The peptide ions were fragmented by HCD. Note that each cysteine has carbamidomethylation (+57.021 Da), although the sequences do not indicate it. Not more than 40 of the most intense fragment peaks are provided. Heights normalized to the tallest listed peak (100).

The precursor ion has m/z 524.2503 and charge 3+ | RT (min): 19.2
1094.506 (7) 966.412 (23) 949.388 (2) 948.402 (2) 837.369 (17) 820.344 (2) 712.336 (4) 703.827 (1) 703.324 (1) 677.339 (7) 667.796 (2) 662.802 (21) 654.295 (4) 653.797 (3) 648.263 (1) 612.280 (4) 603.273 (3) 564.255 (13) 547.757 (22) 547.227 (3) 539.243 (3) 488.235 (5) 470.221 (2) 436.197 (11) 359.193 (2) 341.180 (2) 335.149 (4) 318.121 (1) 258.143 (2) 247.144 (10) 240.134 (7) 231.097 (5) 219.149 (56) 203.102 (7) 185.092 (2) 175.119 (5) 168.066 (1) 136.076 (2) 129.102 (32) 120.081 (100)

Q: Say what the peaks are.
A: 175.119 [y1 +R], 335.149 [y2 +C], 436.197 [y3 +T], 564.255 [y4 +Q], 677.339 [y5 +L], 837.369 [y6 +C], 966.412 [y7 +E], 1094.506 [y8 +K], 547.757 [y8++], 612.280 [y9++ +E], 662.802 [y10++ +T], 712.336 [y11++ +V], 247.144 [b2 +FV], 318.121 [y2-NH3], 547.227 [y4-NH3], 820.344 [y6-NH3], 948.402 [y7-H2O], 949.388 [y7-NH3], 539.243 [y8-NH3++], 603.273 [y9-H2O++], 653.797 [y10-H2O++], 654.295 [y10-NH3++], 703.324 [y11-H2O++], 703.827 [y11-NH3++], 219.149 [a2], 203.102 [int(TE-CO)], 231.097 [int(TE)], 240.134 [int(EK-H2O)], 258.143 [int(EK)], 341.180 [int(TEK-H2O)], 359.193 [int(TEK)], 488.235 [int(TEKE)], 120.081 [imm. F]

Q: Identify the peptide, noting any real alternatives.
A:
#1 FVTEKECLQTCR (confident)

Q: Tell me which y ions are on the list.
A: y1, y2, y3, y4, y5, y6, y7, y8, y9, y10 and y11.

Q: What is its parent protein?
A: Protein AMBP (AMBP, P02760), residues 271 to 282.

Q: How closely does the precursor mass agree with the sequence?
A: That is an error of +0.7 ppm, since the calculated m/z is 524.2499.